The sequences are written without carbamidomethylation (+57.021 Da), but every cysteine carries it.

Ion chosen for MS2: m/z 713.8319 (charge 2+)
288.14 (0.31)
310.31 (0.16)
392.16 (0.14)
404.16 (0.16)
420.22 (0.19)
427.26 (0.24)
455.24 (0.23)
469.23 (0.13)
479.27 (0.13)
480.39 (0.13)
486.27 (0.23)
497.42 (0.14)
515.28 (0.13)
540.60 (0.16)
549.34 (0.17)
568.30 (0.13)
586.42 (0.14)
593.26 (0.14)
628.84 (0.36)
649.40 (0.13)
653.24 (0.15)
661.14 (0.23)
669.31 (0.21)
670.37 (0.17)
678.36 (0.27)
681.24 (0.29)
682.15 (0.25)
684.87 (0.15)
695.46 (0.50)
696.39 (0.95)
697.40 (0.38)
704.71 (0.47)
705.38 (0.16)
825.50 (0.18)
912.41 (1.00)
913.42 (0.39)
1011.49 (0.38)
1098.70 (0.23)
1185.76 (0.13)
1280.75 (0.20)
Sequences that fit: {"GIASSVSM(ox)EECIK": "99%"}
Formula: C57H99N15O23S2
Explained intensity: 39%
Source protein: 4-hydroxythreonine-4-phosphate dehydrogenase (HNR31_002815, A0A7V9Z8J0)
Residues: 312-324
Organism: Thermaerobacillus caldiproteolyticus
Precursor neutral mass: 1425.649 Da
Annotation: 420.22 (y3) | 549.34 (y4) | 678.36 (y5) | 825.50 (y6) | 912.41 (y7) | 1011.49 (y8) | 593.26 (y10(2+)) | 628.84 (y11(2+)) | 515.28 (b6) | 1280.75 (b12) | 497.42 (b6-H2O or y8-H2O(2+)) | 704.71 (p-H2O(2+)) | 913.42 (y7 iso1)

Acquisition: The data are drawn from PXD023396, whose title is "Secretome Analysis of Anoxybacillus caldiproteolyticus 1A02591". Taxon: Thermaerobacillus caldiproteolyticus. Secreted proteases of a thermophilic deep-sea hydrothermal vent bacterium were surveyed to understand its role in organic nitrogen degradation. The strain was grown in casein medium and the culture supernatant proteome was analysed in a single run. Recorded for this sample: strain: 1A02591; material: culture supernatant (secretome); medium: casein medium (0.3% casein, 0.2% yeast extract, artificial seawater, pH 7.5); time: 12 h growth at 55°C; extract: TCA/acetone precipitated proteins, trypsin digest; genome: JAEILW000000000. For digestion, trypsin was used. Tandem mass spectra were obtained on LTQ Orbitrap Elite by means of CID fragmentation. Fragment m/z values are accurate only to about 0.5.